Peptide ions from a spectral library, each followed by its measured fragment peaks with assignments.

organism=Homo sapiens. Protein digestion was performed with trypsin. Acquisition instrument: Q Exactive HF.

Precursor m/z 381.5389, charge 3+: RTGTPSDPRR
* 110.072 -> 26
* 112.087 -> 24 "immonium R-NH3"
* 115.087 -> 28
* 129.102 -> 207
* 130.087 -> 44
* 140.082 -> 27
* 147.113 -> 67
* 157.108 -> 18 "y1-H2O"
* 158.092 -> 15 "b3^2+"
* 166.113 -> 15 "y2^2+"
* 171.114 -> 30
* 173.128 -> 25
* 175.119 -> 203 "y1"
* 181.097 -> 24
* 184.624 -> 16
* 185.103 -> 20
* 193.629 -> 20
* 195.112 -> 29
* 205.635 -> 50
* 206.126 -> 103 "y3-NH3^2+"
* 209.092 -> 26
* 214.640 -> 999 "y3^2+"
* 228.135 -> 19
* 244.165 -> 14
* 254.161 -> 82 "internal PR"
* 272.172 -> 81
* 280.653 -> 22
* 314.192 -> 19 "y2-NH3"
* 372.206 -> 20
* 372.701 -> 21
* 411.248 -> 34 "y3-NH3"
* 416.224 -> 24 "b4"
* 518.283 -> 17
* 599.329 -> 17
* 612.309 -> 20
* 613.303 -> 17 "y5-NH3"
* 626.323 -> 29
* 643.350 -> 85
* 671.311 -> 18
* 698.311 -> 51 "b7-NH3"
* 715.336 -> 261 "b7"
How sure: 99%

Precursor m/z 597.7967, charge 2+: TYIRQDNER
* 101.071 -> 76 "immonium Q"
* 103.084 -> 75
* 105.066 -> 312
* 112.088 -> 77 "immonium R-NH3"
* 118.226 -> 55
* 120.081 -> 83
* 129.103 -> 410
* 136.075 -> 83 "immonium Y"
* 147.113 -> 68
* 156.076 -> 79
* 156.148 -> 67
* 158.092 -> 282 "y1-NH3"
* 165.447 -> 51
* 175.119 -> 999 "y1"
* 181.061 -> 79
* 216.097 -> 122
* 237.123 -> 639 "a2"
* 239.115 -> 52
* 245.124 -> 97
* 258.109 -> 76
* 265.118 -> 247 "b2"
* 284.173 -> 63
* 304.163 -> 69 "y2"
* 305.162 -> 73
* 305.970 -> 98
* 392.192 -> 239
* 418.204 -> 517 "y3"
* 532.630 -> 140
* 533.307 -> 116
* 547.277 -> 77 "y8^2+"
* 553.270 -> 228
* 562.268 -> 74
* 567.280 -> 81
* 575.784 -> 382
* 576.278 -> 89
* 579.289 -> 220
* 580.272 -> 253
* 588.797 -> 85 "precursor-H2O^2+"
* 589.288 -> 75 "precursor-NH3^2+"
* 661.288 -> 82 "y5"
* 733.055 -> 63
* 777.382 -> 449 "b6"
* 800.365 -> 313 "y6-NH3"
* 801.382 -> 75
* 913.445 -> 112 "y7-NH3"
* 916.409 -> 109
* 992.486 -> 69 "a8"
* 1020.479 -> 74 "b8"
How sure: 99%

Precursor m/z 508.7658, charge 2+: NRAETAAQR
* 101.071 -> 87 "immonium Q"
* 117.917 -> 71
* 129.102 -> 463
* 147.112 -> 133
* 156.144 -> 73
* 175.119 -> 698 "y1"
* 183.261 -> 95
* 234.390 -> 79
* 254.126 -> 124 "b2-NH3"
* 271.152 -> 103 "b2"
* 286.152 -> 99 "y2-NH3"
* 305.981 -> 81
* 443.227 -> 87 "y8-NH3^2+"
* 500.252 -> 999 "precursor-NH3^2+"
* 546.302 -> 173 "y5"
* 643.314 -> 171 "b6"
* 675.345 -> 93 "y6"
* 714.353 -> 318 "b7"
* 746.375 -> 446 "y7"
* 814.405 -> 110
* 842.401 -> 160 "b8"
* 895.431 -> 116
How sure: 99%

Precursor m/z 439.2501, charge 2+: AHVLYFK
* 110.072 -> 523 "immonium H"
* 112.087 -> 61
* 120.081 -> 523 "immonium F"
* 129.102 -> 700 "y1-H2O"
* 130.086 -> 395 "y1-NH3"
* 133.043 -> 65
* 136.076 -> 398 "immonium Y"
* 136.086 -> 129
* 147.113 -> 431 "y1"
* 157.134 -> 99
* 159.091 -> 77
* 166.061 -> 251
* 175.118 -> 376
* 181.109 -> 353 "a2"
* 192.077 -> 231
* 209.104 -> 999 "b2"
* 209.139 -> 63 "internal HV-CO"
* 209.719 -> 53
* 213.160 -> 85 "internal VL"
* 237.136 -> 72 "internal HV"
* 275.083 -> 58
* 277.154 -> 60 "y2-NH3"
* 284.945 -> 66
* 294.180 -> 434 "y2"
* 303.213 -> 70
* 308.171 -> 327 "b3"
* 358.713 -> 66
* 376.219 -> 66 "internal VLY"
* 390.253 -> 44
* 403.730 -> 204 "y6^2+"
* 416.299 -> 65
* 421.252 -> 107 "b4"
* 430.719 -> 62
* 457.243 -> 222 "y3"
* 544.116 -> 55
* 570.329 -> 109 "y4"
* 584.316 -> 91 "b5"
* 602.367 -> 52
* 659.389 -> 53
* 669.393 -> 247 "y5"
* 716.420 -> 115
How sure: 99%